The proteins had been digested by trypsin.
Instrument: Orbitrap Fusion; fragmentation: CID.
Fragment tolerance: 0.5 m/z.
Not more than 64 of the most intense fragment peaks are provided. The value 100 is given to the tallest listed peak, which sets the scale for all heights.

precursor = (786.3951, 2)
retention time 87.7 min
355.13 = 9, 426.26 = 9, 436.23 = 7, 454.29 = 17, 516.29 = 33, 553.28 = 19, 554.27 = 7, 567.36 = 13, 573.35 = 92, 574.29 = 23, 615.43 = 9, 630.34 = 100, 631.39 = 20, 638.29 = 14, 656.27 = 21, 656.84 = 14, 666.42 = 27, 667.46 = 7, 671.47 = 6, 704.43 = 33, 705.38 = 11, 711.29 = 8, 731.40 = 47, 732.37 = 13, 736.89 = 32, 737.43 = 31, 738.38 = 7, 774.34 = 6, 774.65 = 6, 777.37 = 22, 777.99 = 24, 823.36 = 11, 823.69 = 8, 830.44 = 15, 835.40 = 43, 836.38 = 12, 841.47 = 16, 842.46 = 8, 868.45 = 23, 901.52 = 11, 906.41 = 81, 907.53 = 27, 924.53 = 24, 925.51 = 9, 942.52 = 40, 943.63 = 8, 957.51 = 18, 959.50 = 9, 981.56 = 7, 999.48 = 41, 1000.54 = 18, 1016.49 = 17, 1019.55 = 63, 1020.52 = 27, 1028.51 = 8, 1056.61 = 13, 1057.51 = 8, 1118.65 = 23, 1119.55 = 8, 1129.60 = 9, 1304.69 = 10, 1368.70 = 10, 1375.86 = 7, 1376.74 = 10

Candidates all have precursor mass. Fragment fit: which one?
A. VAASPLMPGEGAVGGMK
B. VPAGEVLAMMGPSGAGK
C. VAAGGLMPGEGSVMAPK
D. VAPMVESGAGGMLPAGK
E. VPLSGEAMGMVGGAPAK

B, i.e. VPAGEVLAMMGPSGAGK. How many b and y ions match? 3 for A, 18 for B, 1 for C, 4 for D and 7 for E.

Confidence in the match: 99%
Annotated peaks: 426.26 a5 | 436.23 b5-H2O | 454.29 b5 | 516.29 y6 | 553.28 b6 | 554.27 b6 iso1 | 573.35 y7 | 574.29 y7 iso1 | 615.43 y13-H2O^2 | 666.42 b7 | 667.46 b7 iso1 | 704.43 y8 | 705.38 y8 iso1 | 736.89 y16^2 | 737.43 b8 | 738.38 b8 iso1 | 777.37 parent-H2O^2 | 835.40 y9 | 836.38 y9 iso1 | 868.45 b9 | 906.41 y10 | 907.53 y10 iso1 | 981.56 b10-H2O | 999.48 b10 | 1000.54 b10 iso1 | 1019.55 y11 | 1020.52 y11 iso1 | 1028.51 a11 | 1056.61 b11 | 1057.51 b11 iso1 | 1118.65 y12 | 1119.55 y12 iso1 | 1304.69 y14 | 1368.70 b15 | 1375.86 y15